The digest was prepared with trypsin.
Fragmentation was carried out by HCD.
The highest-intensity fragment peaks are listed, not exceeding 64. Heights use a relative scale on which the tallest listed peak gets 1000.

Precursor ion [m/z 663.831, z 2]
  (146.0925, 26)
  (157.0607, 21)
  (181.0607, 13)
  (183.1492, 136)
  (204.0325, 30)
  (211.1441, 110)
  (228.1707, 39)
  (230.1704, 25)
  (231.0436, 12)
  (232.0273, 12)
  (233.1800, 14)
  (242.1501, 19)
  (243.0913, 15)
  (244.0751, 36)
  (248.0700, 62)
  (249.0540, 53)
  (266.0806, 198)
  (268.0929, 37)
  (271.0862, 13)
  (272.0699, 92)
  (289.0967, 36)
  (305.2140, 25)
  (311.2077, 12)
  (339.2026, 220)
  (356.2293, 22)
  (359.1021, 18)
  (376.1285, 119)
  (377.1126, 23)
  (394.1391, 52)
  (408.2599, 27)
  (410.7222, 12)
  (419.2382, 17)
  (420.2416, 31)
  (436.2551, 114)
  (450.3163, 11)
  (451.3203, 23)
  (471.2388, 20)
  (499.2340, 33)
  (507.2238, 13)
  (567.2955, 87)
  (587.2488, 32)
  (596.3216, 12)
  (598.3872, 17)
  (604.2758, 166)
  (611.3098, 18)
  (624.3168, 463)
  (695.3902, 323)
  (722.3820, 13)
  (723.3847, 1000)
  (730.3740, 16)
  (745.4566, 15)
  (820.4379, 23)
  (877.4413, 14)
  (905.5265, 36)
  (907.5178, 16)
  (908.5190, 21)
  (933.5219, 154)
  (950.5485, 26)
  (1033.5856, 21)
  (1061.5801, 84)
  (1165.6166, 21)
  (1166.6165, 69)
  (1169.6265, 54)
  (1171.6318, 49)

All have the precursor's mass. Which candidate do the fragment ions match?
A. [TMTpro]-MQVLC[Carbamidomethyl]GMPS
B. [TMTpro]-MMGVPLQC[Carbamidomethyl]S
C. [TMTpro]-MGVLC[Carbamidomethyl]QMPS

B, [TMTpro]-MMGVPLQC[Carbamidomethyl]S.

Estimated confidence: 99%
Fragment assignments: 183.1492 int(PL-28); 211.1441 int(PL); 242.1501 int(LQ); 248.0700 y2-18; 266.0806 y2; 289.0967 int(QC[Carbamidomethyl]); 305.2140 tag ion; 339.2026 int(PLQ); 376.1285 y3-18; 377.1126 y3-17; 394.1391 y3; 408.2599 a1; 436.2551 b1; 499.2340 int(PLQC[Carbamidomethyl]); 507.2238 y4; 567.2955 b2; 587.2488 y5-17; 596.3216 a3; 604.2758 y5; 624.3168 b3; 695.3902 a4; 723.3847 b4; 820.4379 b5; 905.5265 a6; 933.5219 b6; 1033.5856 a7; 1061.5801 b7